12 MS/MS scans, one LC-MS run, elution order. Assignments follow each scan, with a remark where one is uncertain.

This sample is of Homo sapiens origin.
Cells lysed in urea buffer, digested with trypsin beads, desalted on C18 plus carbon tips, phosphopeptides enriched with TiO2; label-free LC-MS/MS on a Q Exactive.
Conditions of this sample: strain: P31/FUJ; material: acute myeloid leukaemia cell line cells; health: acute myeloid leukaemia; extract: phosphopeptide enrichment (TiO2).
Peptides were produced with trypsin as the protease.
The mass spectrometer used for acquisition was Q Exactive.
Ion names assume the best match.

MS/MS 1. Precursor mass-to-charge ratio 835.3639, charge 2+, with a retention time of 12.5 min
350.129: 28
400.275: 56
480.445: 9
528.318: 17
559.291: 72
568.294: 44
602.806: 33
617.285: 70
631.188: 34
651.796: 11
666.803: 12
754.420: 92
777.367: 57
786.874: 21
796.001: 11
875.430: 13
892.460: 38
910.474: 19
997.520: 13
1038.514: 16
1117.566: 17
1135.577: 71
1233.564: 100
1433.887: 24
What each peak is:
y11-H3PO4++	568.294
y11++	617.285
y12-H2O++	651.796
y6	754.420
y8-H3PO4	910.474
y11-H3PO4	1135.577
y11	1233.564
Top hit: YADSPGASS(+79.97)PEQPKR (prob. 85%); else YADSPGAS(+79.97)SPEQPKR (prob. 5%)

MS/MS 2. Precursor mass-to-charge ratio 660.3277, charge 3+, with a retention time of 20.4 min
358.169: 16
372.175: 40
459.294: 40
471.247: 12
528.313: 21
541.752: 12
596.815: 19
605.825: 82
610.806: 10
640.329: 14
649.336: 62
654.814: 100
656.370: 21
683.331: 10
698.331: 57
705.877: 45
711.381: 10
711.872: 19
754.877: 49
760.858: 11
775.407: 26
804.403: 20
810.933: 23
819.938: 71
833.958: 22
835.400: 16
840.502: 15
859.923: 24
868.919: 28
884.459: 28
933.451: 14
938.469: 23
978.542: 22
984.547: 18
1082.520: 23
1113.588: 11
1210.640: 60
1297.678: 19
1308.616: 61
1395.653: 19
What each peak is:
b3	372.175
y4	459.294
b4	471.247
y5-H3PO4	528.313
y12-H3PO4++	605.825
y13-H3PO4++	649.336
y12++	654.814
y13++	698.331
y14-H3PO4++	705.877
b14-H3PO4++	711.872
y14++	754.877
b14++	760.858
y15++	804.403
y16-H3PO4++	819.938
y8-H3PO4	840.502
y16-H2O++	859.923
y16++	868.919
y17-H3PO4++	884.459
y17++	933.451
y8	938.469
y10-H3PO4	984.547
y10	1082.520
y11-H3PO4	1113.588
y12-H3PO4	1210.640
y13-H3PO4	1297.678
y12	1308.616
y13	1395.653
Top hit: IEEVLSPEGSPSKS(+79.97)PSKK (prob. 95%)

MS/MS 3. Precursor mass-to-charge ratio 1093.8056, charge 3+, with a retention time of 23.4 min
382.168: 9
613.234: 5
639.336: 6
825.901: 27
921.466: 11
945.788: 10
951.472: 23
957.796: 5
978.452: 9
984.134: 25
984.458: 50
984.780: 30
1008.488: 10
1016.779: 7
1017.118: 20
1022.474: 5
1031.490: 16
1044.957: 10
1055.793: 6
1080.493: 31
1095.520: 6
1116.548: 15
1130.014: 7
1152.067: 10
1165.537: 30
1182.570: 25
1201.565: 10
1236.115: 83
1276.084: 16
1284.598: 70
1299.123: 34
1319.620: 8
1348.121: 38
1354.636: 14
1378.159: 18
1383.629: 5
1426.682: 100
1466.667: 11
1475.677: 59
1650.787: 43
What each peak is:
b7-H3PO4	613.234
y5	639.336
y17++	825.901
y8	921.466
y9	1008.488
y31+++	1016.779
y31+++ isotope	1017.118
b12-H3PO4	1022.474
y21-H3PO4++	1031.490
y21++	1080.493
y10	1095.520
y23-H3PO4++	1116.548
y22++	1130.014
y24-H3PO4++	1152.067
y23++	1165.537
y11	1182.570
y26-H3PO4++	1236.115
y26-H2O++	1276.084
y27-H3PO4++	1319.620
y28-H3PO4++	1348.121
y13	1354.636
y29-H3PO4++	1383.629
y31-H3PO4++	1475.677
y17	1650.787
Top hit: C(+57.02)APSAGS(+79.97)PAAAVGRES(+79.97)PGAAATSSSGPQAQQHR (prob. 98%)

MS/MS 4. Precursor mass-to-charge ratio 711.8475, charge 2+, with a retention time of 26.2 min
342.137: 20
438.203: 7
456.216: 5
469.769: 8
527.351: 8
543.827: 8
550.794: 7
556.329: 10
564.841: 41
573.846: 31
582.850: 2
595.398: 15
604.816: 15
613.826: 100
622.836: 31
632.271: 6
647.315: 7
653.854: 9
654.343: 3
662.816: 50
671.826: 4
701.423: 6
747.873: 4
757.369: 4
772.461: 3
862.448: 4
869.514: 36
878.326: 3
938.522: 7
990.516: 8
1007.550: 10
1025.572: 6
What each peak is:
b5-H3PO4	456.216
y10-H3PO4++	469.769
y5	527.351
y7	701.423
y8	772.461
y9	869.514
b9-H2O	878.326
y10-H3PO4	938.522
y11-H3PO4	1025.572
Top hit: TPTSS(+79.97)PASSPLVAK (prob. 85%); else other (prob. 15%)

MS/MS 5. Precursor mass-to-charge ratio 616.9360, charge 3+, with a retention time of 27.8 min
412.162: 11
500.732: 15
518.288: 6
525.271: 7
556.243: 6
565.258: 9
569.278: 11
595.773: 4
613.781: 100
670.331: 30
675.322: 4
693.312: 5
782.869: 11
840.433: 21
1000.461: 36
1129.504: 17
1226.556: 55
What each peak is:
y8++	500.732
b5-H3PO4	525.271
y9++	565.258
y4	569.278
y10++	613.781
y5	670.331
y13-H2O++	782.869
y7	840.433
y8	1000.461
y9	1129.504
y10	1226.556
Top hit: S(+79.97)VENLPEC(+57.02)GITHEQR (prob. 90%)

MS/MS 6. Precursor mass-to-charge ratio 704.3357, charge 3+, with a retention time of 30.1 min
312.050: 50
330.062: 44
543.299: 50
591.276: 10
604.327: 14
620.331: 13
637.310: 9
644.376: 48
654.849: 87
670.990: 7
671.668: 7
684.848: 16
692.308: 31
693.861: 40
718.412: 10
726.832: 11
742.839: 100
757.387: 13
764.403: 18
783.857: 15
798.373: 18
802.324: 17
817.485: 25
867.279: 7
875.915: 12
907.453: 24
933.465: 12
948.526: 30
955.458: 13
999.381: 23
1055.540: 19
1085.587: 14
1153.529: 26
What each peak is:
y18+++	637.310
y6	644.376
precursor-H3PO4+++	671.668
y14-H3PO4++	693.861
y14++	742.839
y15-NH3++	798.373
y18++	955.458
b10	1055.540
y11	1153.529
Top hit: NSPSLQPPHPGSST(+79.97)PTLASR (prob. 60%); else NSPSLQPPHPGSS(+79.97)TPTLASR (prob. 20%); else NSPSLQPPHPGS(+79.97)STPTLASR (prob. 10%)

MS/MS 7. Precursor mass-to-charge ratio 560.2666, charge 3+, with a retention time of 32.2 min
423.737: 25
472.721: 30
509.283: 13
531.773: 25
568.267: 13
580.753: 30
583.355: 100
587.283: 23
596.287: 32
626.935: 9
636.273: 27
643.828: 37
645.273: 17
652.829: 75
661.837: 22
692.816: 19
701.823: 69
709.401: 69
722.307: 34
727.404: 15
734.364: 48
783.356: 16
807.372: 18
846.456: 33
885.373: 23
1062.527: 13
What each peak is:
y8-H3PO4++	423.737
y8++	472.721
y10-H3PO4++	531.773
y10++	580.753
y5	583.355
y11-H3PO4++	596.287
y11-H2O++	636.273
y11++	645.273
y12-H3PO4++	652.829
y12-H2O++	692.816
y12++	701.823
y7-H3PO4	709.401
y13-H3PO4++	734.364
y13++	783.356
y7	807.372
y8-H3PO4	846.456
y10-H3PO4	1062.527
Top hit: IYLESEHGS(+79.97)PLTPR (prob. 99%)

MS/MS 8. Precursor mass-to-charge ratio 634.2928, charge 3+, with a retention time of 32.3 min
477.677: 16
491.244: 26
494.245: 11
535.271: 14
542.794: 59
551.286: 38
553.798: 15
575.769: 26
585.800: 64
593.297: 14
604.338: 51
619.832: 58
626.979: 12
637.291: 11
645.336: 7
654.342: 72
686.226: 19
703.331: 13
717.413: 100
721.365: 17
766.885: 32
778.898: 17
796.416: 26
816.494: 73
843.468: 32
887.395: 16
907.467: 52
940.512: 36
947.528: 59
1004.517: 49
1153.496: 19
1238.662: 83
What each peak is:
b8++	477.677
y4	491.244
y9++	542.794
y5	604.338
y11++	619.832
y12-H3PO4++	654.342
y12++	703.331
y6	717.413
y7	816.494
y8	947.528
y11	1238.662
Top hit: IS(+79.97)SKS(+79.97)PGHMVILDQTK (prob. 70%); else ISS(+79.97)KS(+79.97)PGHMVILDQTK (prob. 30%)

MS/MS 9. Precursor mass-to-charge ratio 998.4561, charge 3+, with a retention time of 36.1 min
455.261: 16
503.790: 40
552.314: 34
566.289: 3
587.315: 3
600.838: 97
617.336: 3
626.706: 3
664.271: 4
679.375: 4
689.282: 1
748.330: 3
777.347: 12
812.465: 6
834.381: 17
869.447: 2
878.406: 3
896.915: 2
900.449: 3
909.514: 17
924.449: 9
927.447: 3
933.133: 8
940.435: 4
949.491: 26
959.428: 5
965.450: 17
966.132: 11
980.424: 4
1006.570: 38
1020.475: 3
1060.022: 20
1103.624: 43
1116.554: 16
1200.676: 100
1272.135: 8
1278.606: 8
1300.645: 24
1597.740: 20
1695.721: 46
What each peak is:
y8++	455.261
y9++	503.790
y10++	552.314
y5	587.315
y11++	600.838
b6-H3PO4	664.271
b14-H3PO4++	748.330
b7-H3PO4	777.347
y7	812.465
b8-H3PO4	878.406
y8	909.514
y9	1006.570
y20++	1060.022
y10	1103.624
y21++	1116.554
y11	1200.676
y24-H3PO4++	1272.135
y25-H3PO4++	1300.645
b16-H3PO4	1695.721
Top hit: S(+79.97)KGS(+79.97)LEITESQSADAEPPPPPKPDLSR (prob. 90%)

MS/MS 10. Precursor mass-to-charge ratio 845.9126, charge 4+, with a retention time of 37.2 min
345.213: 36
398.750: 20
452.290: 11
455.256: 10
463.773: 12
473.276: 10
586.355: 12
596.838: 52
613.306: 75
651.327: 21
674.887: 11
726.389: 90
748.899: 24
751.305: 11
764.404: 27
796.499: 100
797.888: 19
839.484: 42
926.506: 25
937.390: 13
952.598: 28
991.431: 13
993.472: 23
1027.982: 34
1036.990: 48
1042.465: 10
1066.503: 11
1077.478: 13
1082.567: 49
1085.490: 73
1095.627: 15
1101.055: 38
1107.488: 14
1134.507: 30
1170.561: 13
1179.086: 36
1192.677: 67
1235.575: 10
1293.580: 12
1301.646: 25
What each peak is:
y3	345.213
y7++	398.750
int. QPLL	452.290
y4-H2O	455.256
y4	473.276
y5	586.355
y12++	596.838
b7	613.306
b8	726.389
y7	796.499
b9	839.484
b10	926.506
b21-H2O++	1042.465
b12-H3PO4	1082.567
y11	1095.627
y22++	1101.055
b23-H2O++	1134.507
y24-H3PO4++	1179.086
y12	1192.677
Top hit: RGAAAADLLSSS(+79.97)PESQHGGTQSPGGGQPLLQPTK (prob. 60%); else RGAAAADLLSS(+79.97)SPESQHGGTQSPGGGQPLLQPTK (prob. 15%); else RGAAAADLLSSSPESQHGGTQS(+79.97)PGGGQPLLQPTK (prob. 10%); else other (prob. 15%)

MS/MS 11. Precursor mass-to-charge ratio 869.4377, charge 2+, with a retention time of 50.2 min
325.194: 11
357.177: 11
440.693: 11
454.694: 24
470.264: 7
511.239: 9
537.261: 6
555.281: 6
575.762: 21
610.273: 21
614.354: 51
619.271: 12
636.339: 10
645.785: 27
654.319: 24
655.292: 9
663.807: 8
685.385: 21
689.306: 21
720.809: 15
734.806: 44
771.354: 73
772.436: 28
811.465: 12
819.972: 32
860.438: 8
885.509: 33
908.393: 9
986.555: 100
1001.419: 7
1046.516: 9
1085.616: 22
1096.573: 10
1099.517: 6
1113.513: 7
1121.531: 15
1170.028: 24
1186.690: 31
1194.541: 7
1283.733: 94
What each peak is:
b4-H3PO4	357.177
b6-H3PO4	555.281
y6	614.354
y7	685.385
precursor-H2O++	860.438
y9	885.509
y10	986.555
y11	1085.616
y12	1186.690
y13	1283.733
Top hit: SLSS(+79.97)PTVTLSAPLEGAK (prob. 35%); else S(+79.97)LSSPTVTLSAPLEGAK (prob. 35%); else SLS(+79.97)SPTVTLSAPLEGAK (prob. 15%)

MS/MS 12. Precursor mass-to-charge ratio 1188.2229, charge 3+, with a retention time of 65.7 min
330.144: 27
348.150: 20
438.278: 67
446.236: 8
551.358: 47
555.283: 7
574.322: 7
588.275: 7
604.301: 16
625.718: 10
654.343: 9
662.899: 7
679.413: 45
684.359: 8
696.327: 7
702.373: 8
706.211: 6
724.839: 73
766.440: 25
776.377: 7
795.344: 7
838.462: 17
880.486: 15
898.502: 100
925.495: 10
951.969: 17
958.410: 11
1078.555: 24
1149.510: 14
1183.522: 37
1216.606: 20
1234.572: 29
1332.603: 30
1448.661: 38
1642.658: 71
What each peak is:
y3-H2O	330.144
y3	348.150
b5	555.283
y5	574.322
b6	654.343
int. PVQLLQ	679.413
y6-H2O	684.359
y6	702.373
b8	838.462
y8-H2O	880.486
y8	898.502
b9	925.495
b23-H3PO4++	1234.572
b25-H3PO4++	1332.603
Top hit: TLENPVLASPPKEDEDGAS(+79.97)EENYVPVQLLQSN (prob. 55%); else TLENPVLAS(+79.97)PPKEDEDGASEENYVPVQLLQSN (prob. 20%); else TLENPVLASPPKEDEDGASEENY(+79.97)VPVQLLQSN (prob. 10%)